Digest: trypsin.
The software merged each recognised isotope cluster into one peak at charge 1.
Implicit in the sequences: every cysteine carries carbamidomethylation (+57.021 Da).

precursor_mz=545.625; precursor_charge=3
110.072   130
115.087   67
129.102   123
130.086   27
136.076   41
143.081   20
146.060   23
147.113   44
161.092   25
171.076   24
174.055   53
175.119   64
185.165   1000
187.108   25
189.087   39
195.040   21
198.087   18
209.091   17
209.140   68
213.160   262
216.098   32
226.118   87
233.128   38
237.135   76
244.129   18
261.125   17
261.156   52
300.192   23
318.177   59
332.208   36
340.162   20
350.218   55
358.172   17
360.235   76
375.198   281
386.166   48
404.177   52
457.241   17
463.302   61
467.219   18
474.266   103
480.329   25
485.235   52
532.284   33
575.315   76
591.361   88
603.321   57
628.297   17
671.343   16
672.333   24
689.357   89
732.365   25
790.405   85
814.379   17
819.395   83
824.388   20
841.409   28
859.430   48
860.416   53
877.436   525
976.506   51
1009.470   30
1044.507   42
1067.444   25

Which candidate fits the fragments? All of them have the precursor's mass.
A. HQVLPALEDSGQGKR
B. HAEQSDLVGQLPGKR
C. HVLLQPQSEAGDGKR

C fits best. Match counts for b and y ions: 2 for A, 2 for B and 11 for C.

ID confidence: 0.99
Explained peaks:
- y1, 175.119
- y3, 360.235
- y5, 532.284
- y6, 603.321
- y7, 732.365
- y8, 819.395
- y10, 1044.507
- b2, 237.135
- b3, 350.218
- b4, 463.302
- b5, 591.361
- y7-17(2+), 358.172
- b3-18, 332.208
- a2, 209.140
- imm H, 110.072